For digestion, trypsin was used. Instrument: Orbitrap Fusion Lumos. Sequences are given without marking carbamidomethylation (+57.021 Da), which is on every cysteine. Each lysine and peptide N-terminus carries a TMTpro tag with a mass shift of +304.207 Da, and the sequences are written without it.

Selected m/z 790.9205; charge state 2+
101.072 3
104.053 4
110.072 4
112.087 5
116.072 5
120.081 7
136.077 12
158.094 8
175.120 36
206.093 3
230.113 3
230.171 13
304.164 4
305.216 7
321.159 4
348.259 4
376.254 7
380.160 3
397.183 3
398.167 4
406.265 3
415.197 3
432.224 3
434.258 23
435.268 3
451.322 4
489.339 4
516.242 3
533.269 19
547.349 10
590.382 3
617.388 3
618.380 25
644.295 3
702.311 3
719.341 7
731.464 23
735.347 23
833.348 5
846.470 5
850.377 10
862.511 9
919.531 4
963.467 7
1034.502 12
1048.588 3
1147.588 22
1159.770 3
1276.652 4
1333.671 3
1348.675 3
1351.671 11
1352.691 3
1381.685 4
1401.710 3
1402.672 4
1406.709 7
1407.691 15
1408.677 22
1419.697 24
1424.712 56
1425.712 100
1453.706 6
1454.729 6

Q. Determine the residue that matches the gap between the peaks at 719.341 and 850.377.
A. With a residue mass of 131.040, methionine (M) matches the gap of 131.036.

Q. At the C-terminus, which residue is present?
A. Arginine, R.

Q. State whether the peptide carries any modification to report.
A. No reportable modification.

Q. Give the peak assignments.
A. 175.120 [y1 +R], 304.164 [y2 +E], 432.224 [y3 +Q], 533.269 [y4 +T], 719.341 [y6 +GE], 850.377 [y7 +M], 963.467 [y8 +L], 1034.502 [y9 +A], 1147.588 [y10 +L], 434.258 [b1 +E], 547.349 [b2 +L], 618.380 [b3 +A], 731.464 [b4 +L], 862.511 [b5 +M], 919.531 [b6 +G], 1048.588 [b7 +E], 1406.709 [b10 +TQE], 158.094 [y1-NH3], 415.197 [y3-NH3], 516.242 [y4-NH3], 644.295 [y5-H2O], 702.311 [y6-NH3], 833.348 [y7-NH3], 406.265 [a1], 590.382 [a3], 101.072 [imm Q], 104.053 [imm M], 112.087 [imm R-NH3], 305.216 [whole tag]

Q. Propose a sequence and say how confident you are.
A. ELALMGETQER (prob. 99%)

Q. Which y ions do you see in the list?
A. y1, y2, y3, y4, y6, y7, y8, y9 and y10.

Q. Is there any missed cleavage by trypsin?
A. No missed sites.

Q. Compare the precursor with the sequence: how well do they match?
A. The computed m/z is 790.9173; the error is therefore +4.0 ppm.

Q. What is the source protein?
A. PH and SEC7 domain-containing protein 1 (Psd, Q5DTT2), residues 615 to 625.